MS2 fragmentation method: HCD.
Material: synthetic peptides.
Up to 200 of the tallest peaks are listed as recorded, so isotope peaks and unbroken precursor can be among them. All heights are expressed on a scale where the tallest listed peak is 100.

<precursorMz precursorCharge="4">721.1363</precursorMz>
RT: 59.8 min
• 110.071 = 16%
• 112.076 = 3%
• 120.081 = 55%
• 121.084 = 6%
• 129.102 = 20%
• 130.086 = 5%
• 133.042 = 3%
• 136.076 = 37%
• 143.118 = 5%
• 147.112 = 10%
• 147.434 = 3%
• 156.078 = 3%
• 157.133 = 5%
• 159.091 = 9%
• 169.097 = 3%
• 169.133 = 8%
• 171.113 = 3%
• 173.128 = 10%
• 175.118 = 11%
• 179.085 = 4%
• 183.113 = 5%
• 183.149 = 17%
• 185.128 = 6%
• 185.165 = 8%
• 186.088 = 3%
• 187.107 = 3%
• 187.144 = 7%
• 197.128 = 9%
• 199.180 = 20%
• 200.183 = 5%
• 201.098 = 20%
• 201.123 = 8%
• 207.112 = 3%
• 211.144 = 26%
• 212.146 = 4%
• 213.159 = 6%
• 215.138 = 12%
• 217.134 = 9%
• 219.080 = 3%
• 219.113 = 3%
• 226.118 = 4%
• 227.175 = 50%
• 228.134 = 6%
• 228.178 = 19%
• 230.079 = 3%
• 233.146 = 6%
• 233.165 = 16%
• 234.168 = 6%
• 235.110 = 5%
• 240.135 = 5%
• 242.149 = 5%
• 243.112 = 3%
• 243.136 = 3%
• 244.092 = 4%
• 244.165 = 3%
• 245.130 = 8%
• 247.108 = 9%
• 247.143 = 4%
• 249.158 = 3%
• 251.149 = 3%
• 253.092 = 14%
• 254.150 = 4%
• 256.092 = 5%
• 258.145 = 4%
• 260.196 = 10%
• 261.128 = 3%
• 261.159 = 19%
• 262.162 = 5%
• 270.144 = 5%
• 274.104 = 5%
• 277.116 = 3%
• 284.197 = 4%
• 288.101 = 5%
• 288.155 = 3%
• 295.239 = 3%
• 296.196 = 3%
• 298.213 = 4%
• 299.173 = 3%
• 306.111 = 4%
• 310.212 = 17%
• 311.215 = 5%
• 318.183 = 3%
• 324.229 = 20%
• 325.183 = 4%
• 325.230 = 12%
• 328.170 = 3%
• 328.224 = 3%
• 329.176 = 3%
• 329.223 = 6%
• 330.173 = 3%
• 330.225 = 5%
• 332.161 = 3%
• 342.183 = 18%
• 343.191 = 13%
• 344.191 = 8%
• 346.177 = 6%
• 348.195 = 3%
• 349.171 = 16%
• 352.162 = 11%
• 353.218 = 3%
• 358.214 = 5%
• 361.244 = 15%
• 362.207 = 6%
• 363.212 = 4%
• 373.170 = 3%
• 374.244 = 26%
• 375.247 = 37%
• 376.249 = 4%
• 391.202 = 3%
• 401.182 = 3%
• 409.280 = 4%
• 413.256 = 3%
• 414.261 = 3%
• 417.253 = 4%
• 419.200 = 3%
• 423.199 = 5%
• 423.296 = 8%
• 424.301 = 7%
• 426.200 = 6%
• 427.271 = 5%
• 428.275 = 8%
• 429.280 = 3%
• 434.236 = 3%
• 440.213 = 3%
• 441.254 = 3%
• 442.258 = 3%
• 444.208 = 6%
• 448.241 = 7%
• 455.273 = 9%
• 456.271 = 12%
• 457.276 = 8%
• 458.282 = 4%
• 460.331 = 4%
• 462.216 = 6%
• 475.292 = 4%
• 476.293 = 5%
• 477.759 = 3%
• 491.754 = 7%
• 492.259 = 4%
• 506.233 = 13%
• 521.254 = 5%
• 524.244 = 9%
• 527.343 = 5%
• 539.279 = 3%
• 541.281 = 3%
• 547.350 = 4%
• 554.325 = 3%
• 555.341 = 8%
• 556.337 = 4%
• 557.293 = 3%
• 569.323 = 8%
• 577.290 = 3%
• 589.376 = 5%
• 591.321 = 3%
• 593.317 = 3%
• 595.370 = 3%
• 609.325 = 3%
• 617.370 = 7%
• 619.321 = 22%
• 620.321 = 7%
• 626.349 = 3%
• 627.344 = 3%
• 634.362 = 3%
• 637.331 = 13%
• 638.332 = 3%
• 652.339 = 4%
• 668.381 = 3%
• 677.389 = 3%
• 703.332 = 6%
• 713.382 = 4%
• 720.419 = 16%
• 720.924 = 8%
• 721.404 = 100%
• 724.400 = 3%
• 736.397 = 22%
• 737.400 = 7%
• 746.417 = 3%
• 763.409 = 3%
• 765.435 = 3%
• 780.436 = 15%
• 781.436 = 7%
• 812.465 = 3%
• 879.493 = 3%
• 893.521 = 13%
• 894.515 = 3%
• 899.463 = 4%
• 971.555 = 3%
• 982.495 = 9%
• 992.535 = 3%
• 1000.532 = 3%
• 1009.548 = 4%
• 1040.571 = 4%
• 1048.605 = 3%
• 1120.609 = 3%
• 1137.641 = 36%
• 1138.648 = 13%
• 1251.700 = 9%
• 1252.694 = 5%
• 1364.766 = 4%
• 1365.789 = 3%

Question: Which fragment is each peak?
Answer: 110.071 = imm. H, 120.081 = imm. F, 121.084 = imm. F iso1, 129.102 = y1-H2O, 130.086 = y1-NH3, 136.076 = imm. Y, 147.112 = y1, 253.092 = b2, 261.159 = y2, 262.162 = y2 iso1, 270.144 = LSS-H2O internal, 288.101 = SSM-H2O internal, 288.155 = LSS internal, 306.111 = SSM internal, 332.161 = SML internal, 352.162 = b3, 358.214 = PFI internal, 417.253 = y3, 423.199 = b4, 491.754 = b9-H2O++, 492.259 = b9-H2O++ iso1, 506.233 = b5-H2O, 524.244 = b5, 541.281 = b10-H2O++, 557.293 = y14+++, 569.323 = y9++, 617.370 = y5, 619.321 = b6-H2O, 620.321 = b6-H2O iso1, 626.349 = y10++, 637.331 = b6, 638.332 = b6 iso1, 736.397 = b7, 737.400 = b7 iso1, 763.409 = y6-NH3, 780.436 = y6, 781.436 = y6 iso1, 893.521 = y7, 899.463 = b8, 982.495 = b9-H2O, 1040.571 = y8, 1120.609 = y9-NH3, 1137.641 = y9, 1138.648 = y9 iso1, 1251.700 = y10, 1252.694 = y10 iso1, 1364.766 = y11

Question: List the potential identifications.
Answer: {"DHVATIVYTVLSSMLNPFIYSLRNK": "very strong, 99%"}